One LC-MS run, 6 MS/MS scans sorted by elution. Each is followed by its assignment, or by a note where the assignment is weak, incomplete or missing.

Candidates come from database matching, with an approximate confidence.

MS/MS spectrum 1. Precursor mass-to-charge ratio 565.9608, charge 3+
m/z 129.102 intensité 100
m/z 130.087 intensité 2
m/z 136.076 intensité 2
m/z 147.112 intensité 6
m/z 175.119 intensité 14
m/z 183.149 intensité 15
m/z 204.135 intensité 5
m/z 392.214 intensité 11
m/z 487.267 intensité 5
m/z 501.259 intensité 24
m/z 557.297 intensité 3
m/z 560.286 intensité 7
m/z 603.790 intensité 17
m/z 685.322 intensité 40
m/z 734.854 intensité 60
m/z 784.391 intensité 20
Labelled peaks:
* 147.11 = y1
* 204.14 = y2
* 392.21 = y4
* 603.79 = y12²⁺
* 685.32 = y13²⁺
* 734.85 = y14²⁺
* 784.39 = y15²⁺
* 129.10 = y1-H2O
* 130.09 = y1-NH3
* 560.29 = precursor-NH3³⁺
* 136.08 = imm. Y
Best match: KVVYTENAARGDTSGK, 90%
Elemental formula: C71H118N22O26 | Bonds covered: 7 of 15 | Taxon: Pseudomonas putida

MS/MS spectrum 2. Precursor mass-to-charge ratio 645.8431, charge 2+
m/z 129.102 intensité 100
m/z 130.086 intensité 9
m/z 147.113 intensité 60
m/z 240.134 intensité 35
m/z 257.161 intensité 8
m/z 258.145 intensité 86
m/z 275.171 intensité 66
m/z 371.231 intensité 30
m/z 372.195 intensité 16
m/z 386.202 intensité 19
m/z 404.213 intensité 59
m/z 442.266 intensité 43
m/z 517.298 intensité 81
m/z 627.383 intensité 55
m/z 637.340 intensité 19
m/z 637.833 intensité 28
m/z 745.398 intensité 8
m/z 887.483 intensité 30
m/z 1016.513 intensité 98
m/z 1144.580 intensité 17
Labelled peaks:
* 147.11 = y1
* 275.17 = y2
* 404.21 = y3
* 372.20 = b4
* 745.40 = b7
* 887.48 = b9
* 1016.51 = b10
* 1144.58 = b11
* 129.10 = y1-H2O
* 130.09 = y1-NH3
* 257.16 = y2-H2O
* 258.15 = y2-NH3
* 386.20 = y3-H2O
* 637.34 = precursor-NH3²⁺
Best match: ASGRPLYAAEQK, 85%
Elemental formula: C56H91N17O18 | Bonds covered: 5 of 11 | Taxon: Pseudomonas putida

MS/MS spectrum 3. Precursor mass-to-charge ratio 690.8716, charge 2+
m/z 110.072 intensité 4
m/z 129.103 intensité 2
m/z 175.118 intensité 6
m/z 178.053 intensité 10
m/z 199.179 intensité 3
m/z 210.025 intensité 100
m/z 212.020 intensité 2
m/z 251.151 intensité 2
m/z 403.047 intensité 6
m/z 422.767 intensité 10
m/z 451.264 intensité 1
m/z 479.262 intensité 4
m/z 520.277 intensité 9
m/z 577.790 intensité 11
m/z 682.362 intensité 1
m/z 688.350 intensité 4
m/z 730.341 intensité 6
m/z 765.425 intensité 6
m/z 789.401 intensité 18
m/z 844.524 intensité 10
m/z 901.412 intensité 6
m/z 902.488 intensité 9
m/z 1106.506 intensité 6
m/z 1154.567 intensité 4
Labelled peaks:
* 175.12 = y1
* 688.35 = y5
* 789.40 = y6
* 902.49 = y7
* 520.28 = y8²⁺
* 1154.57 = y9
* 577.79 = y9²⁺
* 479.26 = b4
* 199.18 = a2
* 451.26 = a4
* 682.36 = precursor-NH3²⁺
* 110.07 = imm. H
Best match: IIDHLTHNVYR, 50%; or LIDHLTHNVYR, 50%
The I/L forms fit the peaks equally well.

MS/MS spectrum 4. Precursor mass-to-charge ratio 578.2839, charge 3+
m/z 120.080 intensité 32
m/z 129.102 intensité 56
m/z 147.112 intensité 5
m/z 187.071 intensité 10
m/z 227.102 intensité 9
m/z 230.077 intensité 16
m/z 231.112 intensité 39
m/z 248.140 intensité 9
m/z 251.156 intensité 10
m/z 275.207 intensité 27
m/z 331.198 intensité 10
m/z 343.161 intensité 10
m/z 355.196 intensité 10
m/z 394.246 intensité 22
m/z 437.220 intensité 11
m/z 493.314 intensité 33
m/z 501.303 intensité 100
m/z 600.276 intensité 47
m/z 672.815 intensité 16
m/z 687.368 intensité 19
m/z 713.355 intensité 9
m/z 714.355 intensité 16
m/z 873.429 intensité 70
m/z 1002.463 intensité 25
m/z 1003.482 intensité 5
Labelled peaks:
* 147.11 = y1
* 275.21 = y2
* 501.30 = y4
* 251.16 = y4²⁺
* 687.37 = y6
* 873.43 = y8
* 437.22 = y8²⁺
* 1002.46 = y9
* 672.82 = y12²⁺
* 129.10 = y1-H2O
* 600.28 = b5-H2O
* 713.36 = b6-H2O
* 714.36 = b6-NH3
* 248.14 = a2
* 187.07 = internal EG
* 227.10 = internal PE
* 230.08 = internal DN
* 343.16 = internal LDN
* 355.20 = internal PEK
* 120.08 = imm. F
Best match: QFLDNLEGEADPEKK, 99%
Elemental formula: C75H117N19O28 | Bonds covered: 7 of 14 | Taxon: Pseudomonas putida

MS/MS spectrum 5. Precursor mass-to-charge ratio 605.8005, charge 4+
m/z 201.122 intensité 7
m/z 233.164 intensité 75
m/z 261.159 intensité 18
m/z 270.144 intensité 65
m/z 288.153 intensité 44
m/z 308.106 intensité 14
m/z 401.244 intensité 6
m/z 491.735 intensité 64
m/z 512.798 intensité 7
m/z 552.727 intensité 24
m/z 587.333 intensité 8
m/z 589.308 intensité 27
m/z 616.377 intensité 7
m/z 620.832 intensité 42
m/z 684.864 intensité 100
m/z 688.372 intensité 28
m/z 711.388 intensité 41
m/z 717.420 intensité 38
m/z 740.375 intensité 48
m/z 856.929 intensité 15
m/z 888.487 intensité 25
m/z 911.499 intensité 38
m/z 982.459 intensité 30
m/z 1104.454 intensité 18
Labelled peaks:
* 616.38 = y6
* 717.42 = y7
* 911.50 = y9
* 512.80 = y10²⁺
* 620.83 = y12²⁺
* 684.86 = y14²⁺
* 856.93 = y17²⁺
* 288.15 = b3
* 401.24 = b4
* 740.38 = y15-NH3²⁺
* 270.14 = b3-H2O
* 201.12 = internal SI
* 233.16 = internal IF-CO
* 261.16 = internal IF
* 308.11 = internal FC[+57.0215]
Best match: SSIIFC[+57.0215]SEQGASELGHTASVLAR, 90%
Elemental formula: C102H166N30O36S | Bonds covered: 9 of 22 | Taxon: Pseudomonas putida

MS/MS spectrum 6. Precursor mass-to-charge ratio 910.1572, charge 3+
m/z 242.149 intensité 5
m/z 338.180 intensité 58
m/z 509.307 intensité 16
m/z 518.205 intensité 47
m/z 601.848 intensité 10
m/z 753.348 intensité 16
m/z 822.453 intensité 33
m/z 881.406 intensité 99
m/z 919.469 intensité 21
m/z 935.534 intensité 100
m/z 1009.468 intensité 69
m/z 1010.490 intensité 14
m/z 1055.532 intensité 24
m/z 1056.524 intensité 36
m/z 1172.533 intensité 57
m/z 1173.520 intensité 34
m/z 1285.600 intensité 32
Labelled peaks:
* 338.18 = y2
* 753.35 = y6
* 881.41 = y8
* 1009.47 = y9
* 1172.53 = y10
* 1285.60 = y11
* 822.45 = b7
* 935.53 = b8
* 601.85 = b11²⁺
* 242.15 = internal LQ
* 509.31 = internal PGLLQ
Best match: MVLEHLVLPGLLQLYQGATAQDYR, 90%
Elemental formula: C124H198N32O35S | Bonds covered: 9 of 23 | Taxon: Pseudomonas putida

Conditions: Species: Pseudomonas putida KT2440. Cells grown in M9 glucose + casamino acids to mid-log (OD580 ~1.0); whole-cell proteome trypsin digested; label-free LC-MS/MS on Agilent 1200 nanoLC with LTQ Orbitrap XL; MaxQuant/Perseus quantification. Recorded for this sample: strain: PaW85 (KT2440 isogenic); material: whole cells; genotype: truA deletion; medium: M9 glucose + casamino acids; time: mid-log phase. Cleaved with trypsin. Measured on LTQ Orbitrap XL.